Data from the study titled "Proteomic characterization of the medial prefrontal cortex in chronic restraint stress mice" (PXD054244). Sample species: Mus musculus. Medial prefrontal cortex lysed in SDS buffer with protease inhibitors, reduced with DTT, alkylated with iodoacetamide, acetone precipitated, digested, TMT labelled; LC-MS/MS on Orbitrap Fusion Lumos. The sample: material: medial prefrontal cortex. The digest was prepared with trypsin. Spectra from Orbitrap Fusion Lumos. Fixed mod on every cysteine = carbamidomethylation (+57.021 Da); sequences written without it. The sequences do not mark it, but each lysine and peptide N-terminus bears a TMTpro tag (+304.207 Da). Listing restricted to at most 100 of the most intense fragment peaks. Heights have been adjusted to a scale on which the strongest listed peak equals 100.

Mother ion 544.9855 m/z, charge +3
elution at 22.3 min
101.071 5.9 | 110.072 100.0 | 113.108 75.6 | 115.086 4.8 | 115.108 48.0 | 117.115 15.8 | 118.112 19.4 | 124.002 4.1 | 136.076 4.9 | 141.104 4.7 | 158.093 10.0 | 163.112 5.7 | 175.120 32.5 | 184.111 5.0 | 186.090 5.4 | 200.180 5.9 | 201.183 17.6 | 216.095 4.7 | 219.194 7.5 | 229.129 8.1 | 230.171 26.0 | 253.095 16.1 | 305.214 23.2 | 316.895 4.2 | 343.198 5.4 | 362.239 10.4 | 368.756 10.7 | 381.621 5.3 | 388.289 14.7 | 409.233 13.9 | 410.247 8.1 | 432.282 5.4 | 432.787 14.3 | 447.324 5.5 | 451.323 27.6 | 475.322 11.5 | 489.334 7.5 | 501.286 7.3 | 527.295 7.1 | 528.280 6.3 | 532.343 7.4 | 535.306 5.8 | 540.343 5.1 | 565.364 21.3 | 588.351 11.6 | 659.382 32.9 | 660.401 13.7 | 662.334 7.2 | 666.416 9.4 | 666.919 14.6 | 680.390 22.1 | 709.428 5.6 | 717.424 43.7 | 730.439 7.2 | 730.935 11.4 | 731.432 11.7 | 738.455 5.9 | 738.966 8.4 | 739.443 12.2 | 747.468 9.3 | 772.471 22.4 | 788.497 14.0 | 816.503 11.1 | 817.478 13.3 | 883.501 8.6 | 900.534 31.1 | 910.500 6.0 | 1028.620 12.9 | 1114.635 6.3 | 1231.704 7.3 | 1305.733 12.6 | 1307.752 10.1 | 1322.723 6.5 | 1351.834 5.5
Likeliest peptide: GLGQGVHDNK
Match probability: 99%
Molecular formula: C58[13C]14H119N17[15N]4O21
Precursor mass error: +6.5 ppm
Intensity explained: 32%
Backbone bonds with an ion: 9 of 9
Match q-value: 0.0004
Source protein: Alpha-mannosidase 2 (Man2a1, P27046)
Precursor neutral mass: 1631.935 Da
Residues the ladder does not order: none
Ions assigned:
mz,ion
101.071,immonium Q
110.072,immonium H
305.214,whole tag
362.239,b1
409.233,y4(2+)
447.324,a2
451.323,y1
475.322,b2
532.343,b3
565.364,y2
660.401,b4
680.390,y3
717.424,b5
788.497,a6
816.503,b6